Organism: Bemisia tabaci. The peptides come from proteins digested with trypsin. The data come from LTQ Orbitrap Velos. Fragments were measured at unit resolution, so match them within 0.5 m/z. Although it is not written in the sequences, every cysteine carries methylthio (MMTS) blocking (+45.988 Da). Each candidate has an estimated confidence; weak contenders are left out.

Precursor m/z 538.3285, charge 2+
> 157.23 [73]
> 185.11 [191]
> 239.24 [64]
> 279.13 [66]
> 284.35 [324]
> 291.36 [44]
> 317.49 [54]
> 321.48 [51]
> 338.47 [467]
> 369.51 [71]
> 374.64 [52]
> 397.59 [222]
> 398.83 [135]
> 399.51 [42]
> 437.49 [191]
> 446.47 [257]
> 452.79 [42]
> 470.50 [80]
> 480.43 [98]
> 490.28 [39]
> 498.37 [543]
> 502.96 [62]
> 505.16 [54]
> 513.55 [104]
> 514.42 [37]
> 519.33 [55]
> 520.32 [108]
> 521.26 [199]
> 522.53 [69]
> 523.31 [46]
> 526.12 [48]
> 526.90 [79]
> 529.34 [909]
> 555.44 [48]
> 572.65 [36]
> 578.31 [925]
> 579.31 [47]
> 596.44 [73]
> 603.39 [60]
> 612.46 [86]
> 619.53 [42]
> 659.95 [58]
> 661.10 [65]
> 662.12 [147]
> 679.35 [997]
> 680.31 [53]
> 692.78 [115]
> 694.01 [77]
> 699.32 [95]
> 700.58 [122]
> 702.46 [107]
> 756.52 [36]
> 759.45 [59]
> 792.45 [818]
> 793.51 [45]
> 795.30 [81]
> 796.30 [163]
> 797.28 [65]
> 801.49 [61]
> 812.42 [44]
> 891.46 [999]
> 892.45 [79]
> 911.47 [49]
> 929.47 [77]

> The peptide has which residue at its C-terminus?
The residue is lysine (K).

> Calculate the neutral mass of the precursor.
The neutral mass is 1074.642 Da, from (m/z − 1.00728) × 2.

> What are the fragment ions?
| m/z | ion |
|---|---|
| 521.26 | y5 |
| 578.31 | y6 +G |
| 679.35 | y7 +T |
| 792.45 | y8 +L |
| 891.46 | y9 +V |
| 446.47 | y9(2+) |
| 185.11 | b2 +AI |
| 284.35 | b3 +V |
| 498.37 | b5 +LT |
| 555.44 | b6 +G |
| 702.46 | b7 +F |
| 759.45 | b8 +G |
| 929.47 | b10 +GL |
| 437.49 | y9-H2O(2+) |
| 911.47 | b10-H2O |
| 157.23 | a2 |
| 529.34 | prec-H2O(2+) |
| 579.31 | y6+i |
| 680.31 | y7+i |
| 793.51 | y8+i |
| 892.45 | y9+i |

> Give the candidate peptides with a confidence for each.
AIVLTGFGGLK
Confidence: 99%

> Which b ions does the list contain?
b2, b3, b5, b6, b7, b8 and b10.

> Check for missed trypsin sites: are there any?
No missed sites.

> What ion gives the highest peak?
It is y9 at m/z 891.46: the last 9 residues (VLTGFGGLK), charge 1+.

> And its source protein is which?
Uncharacterized protein (BEMITA_LOCUS11029, A0A9P0AKB9), residues 38 to 48.